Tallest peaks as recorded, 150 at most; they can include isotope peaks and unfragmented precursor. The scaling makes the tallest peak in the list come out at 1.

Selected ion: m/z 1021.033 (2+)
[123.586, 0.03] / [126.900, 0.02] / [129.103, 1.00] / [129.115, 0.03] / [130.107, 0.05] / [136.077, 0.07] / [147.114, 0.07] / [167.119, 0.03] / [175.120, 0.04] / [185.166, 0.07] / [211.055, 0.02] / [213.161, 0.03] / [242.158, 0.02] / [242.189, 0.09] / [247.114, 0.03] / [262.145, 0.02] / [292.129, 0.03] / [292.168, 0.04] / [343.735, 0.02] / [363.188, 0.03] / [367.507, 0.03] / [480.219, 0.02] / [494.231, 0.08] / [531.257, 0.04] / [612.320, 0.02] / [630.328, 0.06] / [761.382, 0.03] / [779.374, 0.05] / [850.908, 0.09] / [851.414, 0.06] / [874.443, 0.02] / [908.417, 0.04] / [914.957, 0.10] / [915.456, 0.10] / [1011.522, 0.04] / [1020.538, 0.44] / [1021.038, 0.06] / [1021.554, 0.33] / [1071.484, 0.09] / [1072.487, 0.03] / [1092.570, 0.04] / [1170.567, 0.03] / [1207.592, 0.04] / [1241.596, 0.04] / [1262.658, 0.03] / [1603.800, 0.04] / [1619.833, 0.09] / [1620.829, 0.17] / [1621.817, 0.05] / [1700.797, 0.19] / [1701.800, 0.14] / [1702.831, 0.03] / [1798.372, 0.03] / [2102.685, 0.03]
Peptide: VLKPGGTFAVYEWVMTDK (0.99)
Matched intensity: 57%; Backbone bonds with an ion: 11 of 17; Protein match: Sterol 24-C-methyltransferase ERG6 (ERG6, P25087); Protein's organism: Saccharomyces cerevisiae; Order not fixed by the main ion series: V1-L2, P4-F8, W13-V14
Assigned peaks: y1-H2O at 129.103 | y15 at 1700.797 | y15 M+1 at 1701.800 | y16++ M+1 at 915.456 | y16++ at 914.957 | y8 at 1071.484 | y15++ at 850.908 | y4 at 494.231 | y1 at 147.114 | a2 at 185.166 | immonium Y at 136.077 | y15++ M+1 at 851.414 | parent++ at 1021.038 | y6 at 779.374 | y1-H2O M+1 at 130.107 | int(PGGTFA) at 531.257 | y10 at 1241.596 | y7 at 908.417 | y8 M+1 at 1072.487 | b2 at 213.161 | y9 at 1170.567 | y3 at 363.188 | y6-H2O at 761.382 | b12 at 1262.658 | y2 at 262.145

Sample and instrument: The sample originates from Saccharomyces cerevisiae. Recorded for this sample: material: mitochondria; genotype: wild type; method: Orbitrap Exploris 480, DDA positive mode. Digest: trypsin. Fragmentation: HCD.